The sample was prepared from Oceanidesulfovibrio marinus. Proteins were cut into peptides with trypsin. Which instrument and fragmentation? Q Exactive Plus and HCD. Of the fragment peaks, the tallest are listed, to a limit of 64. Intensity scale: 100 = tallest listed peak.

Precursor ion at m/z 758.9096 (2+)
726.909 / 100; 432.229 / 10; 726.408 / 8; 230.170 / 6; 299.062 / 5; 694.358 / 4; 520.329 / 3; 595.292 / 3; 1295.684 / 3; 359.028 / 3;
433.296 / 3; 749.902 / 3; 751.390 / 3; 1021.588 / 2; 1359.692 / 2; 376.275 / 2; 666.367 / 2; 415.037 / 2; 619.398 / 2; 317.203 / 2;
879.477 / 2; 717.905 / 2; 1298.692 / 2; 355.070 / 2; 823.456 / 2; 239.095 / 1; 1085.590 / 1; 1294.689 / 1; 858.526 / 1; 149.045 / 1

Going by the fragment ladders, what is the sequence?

Converting the precursor at m/z 758.9096 (2+) to neutral mass gives 1515.805 Da.

With water plus a proton (19.018) as the starting point, the y ladder from the C-terminus reads:
y1 376.275: +357.257 = K(+229.16)
y2 433.296: +57.021 = G
y3 520.329: +87.033 = S
y4 619.398: +99.069 = V
y6 823.456: +204.058 = a gap that may be G + M(+15.99) (this step gives no order)
y8 1085.590: +262.134 = a gap that may be V + Y (this step gives no order)
Last y ion to whole peptide (MH+): 431.22 = a gap that may be A + M, or D + S, after taking off the terminal +229.16 (this step gives no order)

The b series is read from the N-terminus and starts from a proton (1.007):
b1 317.203: +316.196 = S with the terminal +229.16
b2 432.229: +115.026 = D
b3 595.292: +163.063 = Y
b4 694.358: +99.066 = V
b5 751.390: +57.032 = G

b 751.390 plus y 619.398 differs from the neutral mass plus two protons by 147.03 = M(+15.99)

Calculated mass 1515.801 Da; matched peptide [TMT6plex]-SDYVGM[Oxidation]VSGK[TMT6plex].

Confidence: 0.99
Matched peaks: 726.909 -> prec-CH4SO^2 | 432.229 -> b(2) | 230.170 -> intact tag | 694.358 -> b(4) | 520.329 -> y(3) | 595.292 -> b(3) | 433.296 -> y(2) | 749.902 -> prec-H2O^2 | 751.390 -> b(5) | 1021.588 -> y(8)-CH4SO | 376.275 -> y(1) | 666.367 -> a(4) | 619.398 -> y(4) | 317.203 -> b(1) | 823.456 -> y(6) | 1085.590 -> y(8) | 858.526 -> y(7)-CH4SO